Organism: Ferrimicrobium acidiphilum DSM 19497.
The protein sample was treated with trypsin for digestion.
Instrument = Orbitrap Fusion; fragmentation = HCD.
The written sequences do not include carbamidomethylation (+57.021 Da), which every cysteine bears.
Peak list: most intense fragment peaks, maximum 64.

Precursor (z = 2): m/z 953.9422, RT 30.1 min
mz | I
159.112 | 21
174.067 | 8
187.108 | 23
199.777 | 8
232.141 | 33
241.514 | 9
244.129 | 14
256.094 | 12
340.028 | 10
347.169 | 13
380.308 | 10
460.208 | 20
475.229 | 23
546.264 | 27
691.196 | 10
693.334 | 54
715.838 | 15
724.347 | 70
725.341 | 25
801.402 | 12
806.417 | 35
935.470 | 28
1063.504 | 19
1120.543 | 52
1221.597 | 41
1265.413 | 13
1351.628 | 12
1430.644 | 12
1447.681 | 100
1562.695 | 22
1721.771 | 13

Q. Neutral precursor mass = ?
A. Computed: 1905.870 Da. Method: (m/z − 1.00728) × 2.

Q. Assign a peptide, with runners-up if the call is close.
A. SVGTDPETGQEIFAQN[+0.9840]GR (very high)

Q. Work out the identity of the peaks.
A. 159.112 (a2) | 187.108 (b2) | 232.141 (y2) | 244.129 (b3) | 347.169 (y3) | 460.208 (b5) | 475.229 (y4) | 546.264 (y5) | 693.334 (y6) | 715.838 (y13-17^2) | 724.347 (y13^2) | 806.417 (y7) | 935.470 (y8) | 1063.504 (y9) | 1120.543 (y10) | 1221.597 (y11) | 1430.644 (y13-17) | 1447.681 (y13) | 1562.695 (y14)